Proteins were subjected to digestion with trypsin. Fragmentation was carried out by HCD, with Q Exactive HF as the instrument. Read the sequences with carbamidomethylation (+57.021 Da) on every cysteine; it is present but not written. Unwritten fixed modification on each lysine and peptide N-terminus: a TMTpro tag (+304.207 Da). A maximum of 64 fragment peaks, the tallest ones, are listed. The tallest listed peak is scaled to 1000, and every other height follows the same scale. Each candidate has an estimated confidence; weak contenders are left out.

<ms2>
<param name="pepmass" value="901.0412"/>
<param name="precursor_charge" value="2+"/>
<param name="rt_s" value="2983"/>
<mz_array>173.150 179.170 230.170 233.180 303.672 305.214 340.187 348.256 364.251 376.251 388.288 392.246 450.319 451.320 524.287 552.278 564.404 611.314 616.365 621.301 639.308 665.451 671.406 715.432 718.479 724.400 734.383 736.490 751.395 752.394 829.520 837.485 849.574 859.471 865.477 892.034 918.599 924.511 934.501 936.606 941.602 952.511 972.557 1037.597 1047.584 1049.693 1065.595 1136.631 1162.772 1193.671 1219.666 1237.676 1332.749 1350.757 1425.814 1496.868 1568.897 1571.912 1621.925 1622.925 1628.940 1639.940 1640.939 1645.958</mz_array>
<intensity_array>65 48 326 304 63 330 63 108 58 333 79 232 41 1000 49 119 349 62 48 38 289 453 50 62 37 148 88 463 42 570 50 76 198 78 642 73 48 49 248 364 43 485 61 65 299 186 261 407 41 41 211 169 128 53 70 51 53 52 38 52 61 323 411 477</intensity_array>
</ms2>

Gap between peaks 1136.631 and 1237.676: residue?
The gap is 101.045, which matches threonine (T), residue mass 101.048.

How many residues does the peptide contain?
Its length is 11 residues.

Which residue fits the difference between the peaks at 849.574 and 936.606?
With a residue mass of 87.032, serine (S) matches the gap of 87.032.

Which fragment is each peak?
451.320 is y1+ +K, 564.404 is y2+ +I, 665.451 is y3+ +T, 736.490 is y4+ +A, 849.574 is y5+ +L, 936.606 is y6+ +S, 1049.693 is y7+ +L, 1162.772 is y8+ +L, 392.246 is b1+ +S, 552.278 is b2+ +C, 639.308 is b3+ +S, 752.394 is b4+ +L, 865.477 is b5+ +L, 952.511 is b6+ +S, 1065.595 is b7+ +L, 1136.631 is b8+ +A, 1237.676 is b9+ +T, 1350.757 is b10+ +I, 718.479 is y4-H2O+, 918.599 is y6-H2O+, 621.301 is b3-H2O+, 734.383 is b4-H2O+, 934.501 is b6-H2O+, 1047.584 is b7-H2O+, 1219.666 is b9-H2O+, 1332.749 is b10-H2O+, 364.251 is a1+, 524.287 is a2+, 611.314 is a3+, 724.400 is a4+, 837.485 is a5+, 924.511 is a6+, 1037.597 is a7+, 892.034 is precursor-H2O++, 305.214 is whole tag

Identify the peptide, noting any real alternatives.
SCSLLSLATIK (prob. 0.99)

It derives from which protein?
E3 ubiquitin-protein ligase LRSAM1 (LRSAM1, Q6UWE0), residues 74 to 84.

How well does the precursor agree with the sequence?
Theory gives m/z 901.0411; the error is then +0.1 ppm.